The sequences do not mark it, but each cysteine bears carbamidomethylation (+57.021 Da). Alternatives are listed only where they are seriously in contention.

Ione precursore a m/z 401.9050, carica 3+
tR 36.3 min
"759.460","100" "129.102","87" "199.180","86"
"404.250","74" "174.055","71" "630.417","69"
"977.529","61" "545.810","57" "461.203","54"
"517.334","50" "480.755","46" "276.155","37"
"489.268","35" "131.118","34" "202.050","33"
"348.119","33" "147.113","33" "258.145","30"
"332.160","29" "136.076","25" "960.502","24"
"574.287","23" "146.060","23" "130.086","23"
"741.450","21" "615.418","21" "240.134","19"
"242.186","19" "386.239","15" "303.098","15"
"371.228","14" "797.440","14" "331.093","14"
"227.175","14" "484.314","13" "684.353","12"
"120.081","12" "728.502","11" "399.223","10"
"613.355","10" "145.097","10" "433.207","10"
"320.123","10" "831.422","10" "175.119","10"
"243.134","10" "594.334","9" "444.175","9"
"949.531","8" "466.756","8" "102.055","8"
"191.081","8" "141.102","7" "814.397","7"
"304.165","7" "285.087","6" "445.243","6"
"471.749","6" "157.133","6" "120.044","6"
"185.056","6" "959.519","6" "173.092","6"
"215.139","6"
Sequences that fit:
1. IIW[+31.9898]ELIKEK | good
Error: +1.7 ppm
Bond coverage: 8 of 8
Protein: Isocitrate dehydrogenase [NADP] cytoplasmic (IDH1, O75874)
Position in protein: 21-29
Taxon: Homo sapiens
Order not shown by the fragments: none
Assigned peaks:
y1 147.11
y2 276.16
y3 404.25
y4 517.33
y5 630.42
y6 759.46
y7 977.53
y7++ 489.27
y8++ 545.81
b2 227.18
b3 445.24
b4 574.29
y1-H2O 129.10
y1-NH3 130.09
y2-H2O 258.15
y3-H2O 386.24
y6-H2O 741.45
y6-H2O++ 371.23
y7-H2O 959.52
y7-NH3 960.50
y7-NH3++ 480.76
a2 199.18
internal-EL-CO 215.14
internal-IK 242.19
internal-EL 243.13
internal-IW[+31.9898]-CO 304.17
internal-W[+31.9898]E-CO 320.12
internal-IW[+31.9898] 332.16
internal-W[+31.9898]E 348.12
internal-IW[+31.9898]E 461.20
internal-ELIK 484.31
immonium E 102.06

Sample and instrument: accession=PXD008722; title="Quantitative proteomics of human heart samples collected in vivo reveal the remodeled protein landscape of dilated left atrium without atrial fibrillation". The sample was taken from Homo sapiens. Recorded for this sample: material: right atrium biopsy; clinical group: mitral valve regurgitation; fraction: 6. The peptides come from proteins digested with trypsin. MS instrument: Q Exactive | fragmentation: HCD.